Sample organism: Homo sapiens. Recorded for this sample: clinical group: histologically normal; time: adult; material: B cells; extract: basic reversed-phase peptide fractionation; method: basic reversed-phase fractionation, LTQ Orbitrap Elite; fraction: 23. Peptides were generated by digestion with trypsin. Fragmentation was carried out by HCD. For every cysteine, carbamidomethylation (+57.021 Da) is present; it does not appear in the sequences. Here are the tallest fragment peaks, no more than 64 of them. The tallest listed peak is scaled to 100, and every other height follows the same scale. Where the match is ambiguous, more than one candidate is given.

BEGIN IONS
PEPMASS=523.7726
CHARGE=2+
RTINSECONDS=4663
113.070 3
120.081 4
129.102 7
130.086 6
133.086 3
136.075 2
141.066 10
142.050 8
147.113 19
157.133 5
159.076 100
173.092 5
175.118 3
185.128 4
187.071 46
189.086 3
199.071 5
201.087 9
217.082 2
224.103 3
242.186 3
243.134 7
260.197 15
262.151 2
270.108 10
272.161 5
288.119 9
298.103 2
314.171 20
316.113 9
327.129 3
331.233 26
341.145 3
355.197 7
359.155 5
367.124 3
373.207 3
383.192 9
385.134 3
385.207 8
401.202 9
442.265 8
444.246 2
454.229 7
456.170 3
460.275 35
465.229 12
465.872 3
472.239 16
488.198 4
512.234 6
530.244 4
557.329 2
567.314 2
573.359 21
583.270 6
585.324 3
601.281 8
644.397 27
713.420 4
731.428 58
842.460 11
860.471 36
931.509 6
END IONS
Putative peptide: N(deam)AESAIEALK (near certain)
Modified residues: deamidation on N1
Monoisotopic mass: 1045.5292 Da
Precursor mass error: +1.4 ppm
Share of listed intensity explained: 78%
Cleavages seen: 9 of 9
Organism: Homo sapiens
What each peak is:
m/z 129.102: y1-H2O+
m/z 130.086: y1-NH3+
m/z 147.113: y1+
m/z 157.133: internal AI-CO
m/z 159.076: a2+
m/z 173.092: internal AE-CO
m/z 185.128: internal AI
m/z 187.071: b2+
m/z 189.086: internal ES-CO
m/z 199.071: internal ES-H2O
m/z 201.087: internal AE
m/z 217.082: internal ES
m/z 242.186: y2-H2O+
m/z 243.134: internal IE
m/z 260.197: y2+
m/z 272.161: internal SAI
m/z 288.119: a3+
m/z 298.103: b3-H2O+
m/z 314.171: internal AIE
m/z 316.113: b3+
m/z 331.233: y3+
m/z 359.155: internal AESA
m/z 385.134: b4-H2O+
m/z 385.207: internal AIEA
m/z 401.202: internal ESAI
m/z 442.265: y4-H2O+
m/z 456.170: b5-H2O+
m/z 460.275: y4+
m/z 573.359: y5+
m/z 644.397: y6+
m/z 713.420: y7-H2O+
m/z 731.428: y7+
m/z 842.460: y8-H2O+
m/z 860.471: y8+
m/z 931.509: y9+